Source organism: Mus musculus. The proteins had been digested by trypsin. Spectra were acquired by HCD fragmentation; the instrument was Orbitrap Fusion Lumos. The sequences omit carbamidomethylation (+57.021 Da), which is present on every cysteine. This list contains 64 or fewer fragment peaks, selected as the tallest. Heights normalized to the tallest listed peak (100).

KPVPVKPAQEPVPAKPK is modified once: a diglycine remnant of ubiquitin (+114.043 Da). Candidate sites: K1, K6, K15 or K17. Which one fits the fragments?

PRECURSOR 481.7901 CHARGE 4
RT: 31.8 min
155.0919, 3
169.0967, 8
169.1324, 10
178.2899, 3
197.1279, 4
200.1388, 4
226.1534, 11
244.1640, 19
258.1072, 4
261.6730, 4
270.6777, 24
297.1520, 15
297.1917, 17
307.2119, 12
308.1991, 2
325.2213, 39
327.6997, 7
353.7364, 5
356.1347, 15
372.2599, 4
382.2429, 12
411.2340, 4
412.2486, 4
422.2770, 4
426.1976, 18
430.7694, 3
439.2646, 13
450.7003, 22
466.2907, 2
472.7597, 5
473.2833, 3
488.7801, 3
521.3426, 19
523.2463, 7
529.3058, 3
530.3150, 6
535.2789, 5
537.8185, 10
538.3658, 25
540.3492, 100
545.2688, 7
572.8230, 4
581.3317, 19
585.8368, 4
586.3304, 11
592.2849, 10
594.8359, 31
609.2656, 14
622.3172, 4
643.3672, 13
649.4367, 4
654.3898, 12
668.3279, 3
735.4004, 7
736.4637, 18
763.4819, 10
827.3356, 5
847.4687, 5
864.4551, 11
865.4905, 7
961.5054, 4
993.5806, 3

The modification is on K6: KPVPVK[GG]PAQEPVPAKPK. The modification must be on K6, not on K1, to fit b2 at 226.1534, b3 at 325.2213 and b5 at 521.3426. Modification at K6 explains y5^2+ at 270.6777, y5 at 540.3492 and b10^2+ at 594.8359; modification at K15 does not. K6 fits y5^2+ at 270.6777, y5 at 540.3492 and b10^2+ at 594.8359; the alternative, K17, fails to.

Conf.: firm
Peak identities:
y5 540.3492
b3 325.2213
b10^2+ 594.8359
y5^2+ 270.6777
y11^2+ 581.3317
y2 244.1640
b5 521.3426
y7 736.4637
internal PAQE 426.1976
internal PAK 297.1917
internal PAQ 297.1520
internal PVK[GG] 439.2646
b11^2+ 643.3672
b3-H2O 307.2119
b6^2+ 382.2429
b2 226.1534
b10-NH3^2+ 586.3304
b6 763.4819
internal PV-CO 169.1324
internal PA 169.0967
internal PAQEP 523.2463
b9^2+ 530.3150
internal K[GG]PA 411.2340
internal PV 197.1279
internal AK 200.1388
b10-H2O^2+ 585.8368
internal QE 258.1072
y3 372.2599
internal PAQEPV 622.3172
b4 422.2770
y11-NH3^2+ 572.8230
y9 993.5806
b7^2+ 430.7694
y9-NH3^2+ 488.7801
b8^2+ 466.2907
b3-NH3 308.1991